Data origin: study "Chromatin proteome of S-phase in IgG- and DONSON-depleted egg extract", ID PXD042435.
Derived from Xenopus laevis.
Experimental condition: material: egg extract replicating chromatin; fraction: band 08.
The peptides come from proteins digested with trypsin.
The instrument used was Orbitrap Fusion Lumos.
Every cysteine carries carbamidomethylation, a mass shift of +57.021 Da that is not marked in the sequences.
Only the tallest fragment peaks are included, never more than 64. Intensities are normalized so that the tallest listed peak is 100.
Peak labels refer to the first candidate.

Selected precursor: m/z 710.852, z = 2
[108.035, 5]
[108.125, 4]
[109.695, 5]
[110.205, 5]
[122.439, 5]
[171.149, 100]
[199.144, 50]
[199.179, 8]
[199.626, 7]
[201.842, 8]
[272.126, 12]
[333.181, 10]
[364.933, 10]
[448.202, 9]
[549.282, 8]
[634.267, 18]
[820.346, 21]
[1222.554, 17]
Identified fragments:
333.181,y3 +ADK
448.202,y4 +D
634.267,y6 +GE
820.346,y7 +W
1222.554,y11
199.144,b2 +VV
171.149,a2
Proposed peptides:
1. VVSTTLWGEDADK (prob. 90%)
Calculated mass: 1419.6882 Da; Intensity explained: 75%; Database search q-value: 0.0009; Residues the ladder does not order: S3-L6, G8-E9, A11-K13